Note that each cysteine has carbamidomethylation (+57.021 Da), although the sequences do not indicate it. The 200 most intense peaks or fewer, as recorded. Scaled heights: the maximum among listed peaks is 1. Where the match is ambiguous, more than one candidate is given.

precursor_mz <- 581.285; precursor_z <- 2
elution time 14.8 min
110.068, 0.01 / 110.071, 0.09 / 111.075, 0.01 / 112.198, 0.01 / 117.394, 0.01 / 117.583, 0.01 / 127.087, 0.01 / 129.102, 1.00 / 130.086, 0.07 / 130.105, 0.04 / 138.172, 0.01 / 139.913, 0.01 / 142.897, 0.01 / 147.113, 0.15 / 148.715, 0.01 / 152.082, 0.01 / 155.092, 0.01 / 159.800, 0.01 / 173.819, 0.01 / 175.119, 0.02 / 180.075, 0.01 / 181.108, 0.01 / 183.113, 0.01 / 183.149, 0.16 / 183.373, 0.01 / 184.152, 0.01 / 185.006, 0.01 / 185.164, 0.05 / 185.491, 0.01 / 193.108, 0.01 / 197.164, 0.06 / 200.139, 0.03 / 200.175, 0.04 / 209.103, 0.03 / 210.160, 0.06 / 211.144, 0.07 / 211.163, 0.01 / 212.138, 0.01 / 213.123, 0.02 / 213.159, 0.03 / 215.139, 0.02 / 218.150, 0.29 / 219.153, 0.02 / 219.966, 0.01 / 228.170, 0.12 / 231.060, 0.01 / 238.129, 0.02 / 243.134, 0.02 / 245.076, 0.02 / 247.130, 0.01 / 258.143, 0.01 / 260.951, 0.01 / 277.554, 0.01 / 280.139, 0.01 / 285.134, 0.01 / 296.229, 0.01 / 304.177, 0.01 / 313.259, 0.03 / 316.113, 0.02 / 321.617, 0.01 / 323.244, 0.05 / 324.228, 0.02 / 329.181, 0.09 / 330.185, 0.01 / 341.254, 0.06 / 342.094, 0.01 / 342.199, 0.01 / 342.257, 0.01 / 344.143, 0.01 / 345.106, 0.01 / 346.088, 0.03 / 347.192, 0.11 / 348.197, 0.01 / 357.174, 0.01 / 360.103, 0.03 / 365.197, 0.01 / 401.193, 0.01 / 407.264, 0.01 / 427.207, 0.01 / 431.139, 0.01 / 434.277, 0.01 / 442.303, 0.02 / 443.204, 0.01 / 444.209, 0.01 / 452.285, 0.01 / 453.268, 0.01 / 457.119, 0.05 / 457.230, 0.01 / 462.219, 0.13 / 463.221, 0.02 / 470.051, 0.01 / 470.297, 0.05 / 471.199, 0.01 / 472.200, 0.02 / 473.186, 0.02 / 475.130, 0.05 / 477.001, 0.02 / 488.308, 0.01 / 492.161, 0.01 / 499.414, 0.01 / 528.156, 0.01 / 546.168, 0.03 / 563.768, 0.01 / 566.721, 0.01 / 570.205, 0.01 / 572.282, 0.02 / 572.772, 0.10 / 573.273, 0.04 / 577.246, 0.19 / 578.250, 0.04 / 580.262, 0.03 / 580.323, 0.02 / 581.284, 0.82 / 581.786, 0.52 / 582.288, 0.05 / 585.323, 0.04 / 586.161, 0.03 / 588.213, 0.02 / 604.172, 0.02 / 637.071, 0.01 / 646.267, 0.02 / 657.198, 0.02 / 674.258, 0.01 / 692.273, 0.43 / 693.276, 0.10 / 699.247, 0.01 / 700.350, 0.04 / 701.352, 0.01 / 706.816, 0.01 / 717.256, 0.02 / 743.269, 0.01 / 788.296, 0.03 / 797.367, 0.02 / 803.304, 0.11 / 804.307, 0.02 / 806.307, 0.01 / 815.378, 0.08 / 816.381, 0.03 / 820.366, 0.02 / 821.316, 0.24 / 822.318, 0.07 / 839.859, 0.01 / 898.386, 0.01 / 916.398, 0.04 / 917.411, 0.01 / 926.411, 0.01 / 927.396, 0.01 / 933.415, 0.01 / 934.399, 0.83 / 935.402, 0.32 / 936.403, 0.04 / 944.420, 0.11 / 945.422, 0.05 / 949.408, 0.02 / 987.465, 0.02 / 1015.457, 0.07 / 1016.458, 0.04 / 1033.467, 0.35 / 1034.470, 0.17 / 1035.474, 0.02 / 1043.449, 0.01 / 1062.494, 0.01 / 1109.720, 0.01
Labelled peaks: 129.10 y1-18, 130.09 y1-17, 130.11 y1-18 isotope, 147.11 y1, 185.16 int. VL-28, 200.14 y2-18, 200.18 a2, 210.16 b2-18, 211.14 b2-17, 211.16 b2-18 isotope, 213.16 int. VL, 215.14 int. LE-28, 218.15 y2, 219.15 y2 isotope, 228.17 b2, 231.06 int. N[+0.9840]D, 243.13 int. LE, 245.08 int. EN[+0.9840], 313.26 a3, 316.11 int. DEA, 323.24 b3-18, 324.23 b3-17, 329.18 y3-18, 330.19 y3-18 isotope, 341.25 b3, 342.09 int. EN[+0.9840]D-18, 342.20 int. VLE, 342.26 b3 isotope, 346.09 int. N[+0.9840]DD, 347.19 y3, 348.20 y3 isotope, 360.10 int. EN[+0.9840]D, 431.14 int. DDEA, 442.30 a4, 444.21 y4-18, 452.29 b4-18, 453.27 b4-17, 457.23 int. VLEN[+0.9840], 462.22 y4, 463.22 y4 isotope, 470.30 b4, 473.19 int. LEN[+0.9840]D, 475.13 int. EN[+0.9840]DD, 572.28 parent-18(2+), 572.77 parent-17(2+), 573.27 parent-17(2+) isotope, 577.25 y5, 578.25 y5 isotope, 581.28 parent(2+), 581.79 parent(2+) isotope, 582.29 parent(2+) 2nd isotope, 585.32 b5, 674.26 y6-18, 692.27 y6, 693.28 y6 isotope, 700.35 b6, 701.35 b6 isotope, 797.37 b7-18, 803.30 y7-18, 804.31 y7-18 isotope, 815.38 b7, 816.38 b7 isotope, 821.32 y7, 822.32 y7 isotope, 926.41 b8-18, 927.40 b8-17, 934.40 y8, 935.40 y8 isotope, 936.40 y8 2nd isotope, 944.42 b8, 945.42 b8 isotope, 987.47 a9, 1015.46 b9, 1016.46 b9 isotope, 1033.47 y9, 1034.47 y9 isotope, 1035.47 y9 2nd isotope
Putative IDs:
1. KVLEN[+0.9840]DDEAK [high]
Modifications: deamidation on N5
Calculated mass: 1160.5561 Da
Matched intensity: 85%
Bonds covered: 9 of 9
Observed mass: 1160.555 Da
Order taken from the database: none

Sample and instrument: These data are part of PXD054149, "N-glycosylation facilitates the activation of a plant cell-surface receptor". Biological source: Arabidopsis thaliana. Sample details: material: seedlings, MIK2-HA gel band; genotype: 35S::MIK2-HA overexpression; time: 2 weeks; medium: 1/2 MS plates; extract: anti-HA immunoprecipitation, in-gel trypsin digest. The proteins underwent trypsin digestion. Fragmentation: HCD; instrument: Orbitrap Fusion Lumos.